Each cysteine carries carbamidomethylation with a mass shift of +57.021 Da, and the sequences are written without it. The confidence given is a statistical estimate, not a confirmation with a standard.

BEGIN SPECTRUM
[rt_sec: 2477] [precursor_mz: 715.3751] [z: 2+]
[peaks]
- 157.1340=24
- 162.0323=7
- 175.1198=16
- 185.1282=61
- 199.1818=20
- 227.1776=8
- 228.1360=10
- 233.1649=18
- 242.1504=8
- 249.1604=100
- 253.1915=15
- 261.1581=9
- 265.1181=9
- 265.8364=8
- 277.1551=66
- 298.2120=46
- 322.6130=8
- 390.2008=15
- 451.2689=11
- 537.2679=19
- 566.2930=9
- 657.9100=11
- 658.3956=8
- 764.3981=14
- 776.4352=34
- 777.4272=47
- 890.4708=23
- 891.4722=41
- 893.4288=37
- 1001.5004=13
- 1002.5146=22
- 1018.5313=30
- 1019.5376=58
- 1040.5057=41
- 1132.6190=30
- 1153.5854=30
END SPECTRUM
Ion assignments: 390.2008 y3 +NEK | 537.2679 y4 +F | 764.3981 y6 +NI | 893.4288 y7 +E | 1040.5057 y8 +F | 1153.5854 y9 +L | 277.1551 b2 +LY | 249.1604 a2
Proposed peptides:
  LYLFENIFNEK: confident
Formula: C69H100N14O19
Calculated mass: 1428.7289 Da
Precursor error: +4.7 ppm
Bond coverage: 6 of 10
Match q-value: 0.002
Residues the ladder does not order: L1-Y2, N6-I7, N9-K11

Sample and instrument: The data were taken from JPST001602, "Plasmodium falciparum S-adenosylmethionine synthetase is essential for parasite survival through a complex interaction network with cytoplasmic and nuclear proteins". Sample details: organism: Plasmodium falciparum; strain: NF54; extract: streptavidin pull-down of biotinylated proteins; method: nanoLC-MS/MS Orbitrap Exploris 480 DDA positive mode. Cleavage enzyme: trypsin. Fragmented using HCD.